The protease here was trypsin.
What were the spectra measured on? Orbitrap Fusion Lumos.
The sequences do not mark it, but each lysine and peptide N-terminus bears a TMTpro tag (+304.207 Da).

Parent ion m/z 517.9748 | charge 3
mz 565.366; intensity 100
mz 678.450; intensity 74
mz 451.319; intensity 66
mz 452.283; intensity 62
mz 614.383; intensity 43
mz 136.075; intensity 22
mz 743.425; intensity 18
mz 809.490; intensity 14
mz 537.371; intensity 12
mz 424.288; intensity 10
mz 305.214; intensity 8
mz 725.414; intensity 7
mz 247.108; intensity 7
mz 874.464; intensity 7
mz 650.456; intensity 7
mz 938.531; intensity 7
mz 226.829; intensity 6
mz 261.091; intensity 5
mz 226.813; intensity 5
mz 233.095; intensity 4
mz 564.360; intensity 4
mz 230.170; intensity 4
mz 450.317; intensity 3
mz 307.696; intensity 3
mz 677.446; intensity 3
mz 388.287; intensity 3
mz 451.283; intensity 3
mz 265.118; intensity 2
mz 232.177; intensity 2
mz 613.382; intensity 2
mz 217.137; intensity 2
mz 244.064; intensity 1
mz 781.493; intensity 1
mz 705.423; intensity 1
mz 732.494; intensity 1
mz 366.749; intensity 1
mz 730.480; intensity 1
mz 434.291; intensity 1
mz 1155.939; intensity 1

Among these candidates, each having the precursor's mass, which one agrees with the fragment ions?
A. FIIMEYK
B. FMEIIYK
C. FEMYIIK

A, peptide FIIMEYK. b and y ions with a match: 10 for A, 5 for B and 2 for C.

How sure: confident, 99%
Identified fragments:
- 136.075: imm(Y)
- 233.095: int(ME-CO)
- 261.091: int(ME)
- 305.214: intact tag
- 307.696: y2++
- 424.288: a1
- 434.291: y1-NH3
- 451.319: y1
- 452.283: b1
- 537.371: a2
- 565.366: b2
- 614.383: y2
- 650.456: a3
- 678.450: b3
- 725.414: y3-H2O
- 743.425: y3
- 781.493: a4
- 809.490: b4
- 874.464: y4
- 938.531: b5